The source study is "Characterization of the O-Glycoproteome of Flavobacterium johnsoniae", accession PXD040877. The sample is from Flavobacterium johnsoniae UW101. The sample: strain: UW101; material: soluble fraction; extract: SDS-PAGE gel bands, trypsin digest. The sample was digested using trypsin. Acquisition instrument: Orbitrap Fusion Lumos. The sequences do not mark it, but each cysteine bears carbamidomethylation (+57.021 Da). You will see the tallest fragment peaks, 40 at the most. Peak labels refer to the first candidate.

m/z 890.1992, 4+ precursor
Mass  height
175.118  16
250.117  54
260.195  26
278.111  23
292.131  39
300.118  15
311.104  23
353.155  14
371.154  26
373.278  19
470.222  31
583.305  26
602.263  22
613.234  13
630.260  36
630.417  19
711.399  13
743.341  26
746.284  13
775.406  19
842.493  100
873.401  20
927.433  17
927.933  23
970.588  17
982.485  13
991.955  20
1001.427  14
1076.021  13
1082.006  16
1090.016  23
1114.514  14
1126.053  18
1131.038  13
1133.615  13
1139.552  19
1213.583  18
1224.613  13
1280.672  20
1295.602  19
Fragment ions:
* 842.493 = y8
* 250.117 = a2
* 292.131 = M[+31.9898]K internal
* 630.260 = b5
* 470.222 = PDSAV internal
* 260.195 = y2
* 371.154 = PDSA internal
* 743.341 = b6
* 583.305 = PDSAVL internal
* 1090.016 = b18++
* 927.933 = b15++ isotope
* 278.111 = b2
* 311.104 = FM[+31.9898] internal
* 602.263 = a5
* 1280.672 = y11
* 991.955 = b16++
* 1139.552 = b19++
* 373.278 = y3
* 630.417 = y6
* 927.433 = b15++
* 970.588 = y9
* 300.118 = PDS internal
* 353.155 = TNH internal
* 1114.514 = b9
* 1001.427 = b8
* 1133.615 = y10
* 1131.038 = b19-NH3++
* 613.234 = b5-NH3
Proposed peptides: {"NYTNHIEELKNERPDEPVVFM[+31.9898]KPDSAVLLK": "85%"}
Mods: dioxidation on M21
Theoretical neutral mass: 3556.7872 Da
Explained intensity: 79%
Bond coverage: 15 of 29
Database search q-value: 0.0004
Source protein: Fumarylacetoacetate (FAA) hydrolase (Fjoh_4986, A5F9Y5)
Organism: Flavobacterium johnsoniae
Measured neutral mass: 3556.768 Da
Order not fixed by the main ion series: N1-Y2, T3-H5, K10-D15, P17-V18, P23-D24, S25-V27, L29-K30